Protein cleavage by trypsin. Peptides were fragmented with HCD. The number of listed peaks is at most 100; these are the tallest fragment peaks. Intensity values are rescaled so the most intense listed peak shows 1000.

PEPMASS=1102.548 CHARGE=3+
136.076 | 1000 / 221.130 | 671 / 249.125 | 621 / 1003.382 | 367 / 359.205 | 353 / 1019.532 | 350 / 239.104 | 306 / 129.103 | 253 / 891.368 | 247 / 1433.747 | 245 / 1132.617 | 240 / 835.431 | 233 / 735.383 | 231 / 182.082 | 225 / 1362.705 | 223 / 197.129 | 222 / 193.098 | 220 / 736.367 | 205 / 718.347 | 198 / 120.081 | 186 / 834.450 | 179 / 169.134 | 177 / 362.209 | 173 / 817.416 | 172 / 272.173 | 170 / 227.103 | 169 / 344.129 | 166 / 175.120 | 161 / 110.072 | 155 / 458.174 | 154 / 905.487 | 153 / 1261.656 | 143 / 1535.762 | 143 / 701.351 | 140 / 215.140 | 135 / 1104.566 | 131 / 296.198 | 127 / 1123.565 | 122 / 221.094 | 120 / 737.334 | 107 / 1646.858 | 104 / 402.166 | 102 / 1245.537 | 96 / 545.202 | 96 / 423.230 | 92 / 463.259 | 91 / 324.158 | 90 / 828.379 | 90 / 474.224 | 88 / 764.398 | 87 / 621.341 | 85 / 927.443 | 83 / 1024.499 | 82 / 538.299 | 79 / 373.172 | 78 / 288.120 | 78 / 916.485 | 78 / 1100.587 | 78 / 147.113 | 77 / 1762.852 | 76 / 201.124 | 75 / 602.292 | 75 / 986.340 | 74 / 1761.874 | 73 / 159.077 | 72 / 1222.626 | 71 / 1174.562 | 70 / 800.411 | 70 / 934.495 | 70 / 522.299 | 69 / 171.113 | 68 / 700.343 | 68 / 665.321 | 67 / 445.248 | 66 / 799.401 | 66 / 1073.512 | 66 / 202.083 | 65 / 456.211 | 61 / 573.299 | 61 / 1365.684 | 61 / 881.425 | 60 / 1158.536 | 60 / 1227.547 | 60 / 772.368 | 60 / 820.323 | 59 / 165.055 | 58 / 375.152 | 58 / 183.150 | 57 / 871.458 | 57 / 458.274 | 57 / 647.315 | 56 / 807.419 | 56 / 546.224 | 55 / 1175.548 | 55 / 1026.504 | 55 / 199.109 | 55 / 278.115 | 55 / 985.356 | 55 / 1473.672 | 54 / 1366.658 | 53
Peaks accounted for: 110.072 is immonium H, 136.076 is immonium Y, 159.077 is b2, 171.113 is int. LG, 175.120 is y1, 201.124 is int. SL, 221.130 is y4-NH3^2+, 272.173 is y2, 278.115 is int. NY, 288.120 is b3, 359.205 is y3, 373.172 is int. GSLN(+0.98), 458.274 is y4, 621.341 is y5, 735.383 is y6, 737.334 is b14^2+, 817.416 is y7-NH3, 834.450 is y7, 891.368 is b8, 905.487 is y8, 1019.532 is y9, 1132.617 is y10, 1158.536 is b11, 1227.547 is b12-H2O, 1261.656 is y11, 1362.705 is y12, 1433.747 is y13, 1473.672 is b14, 1646.858 is y16
Sequences that fit:
1. SAEYMTHAPLGSLN(+0.98)SVGGVATEINAVNYVSPR (low)
2. SAEYMTHAPLGSLNSVGGVATEINAVNYVSPR isolated at M+1 (very low)
Deamidation and a 13C precursor both add about 1 Da.
Precursor neutral mass: 3304.622 Da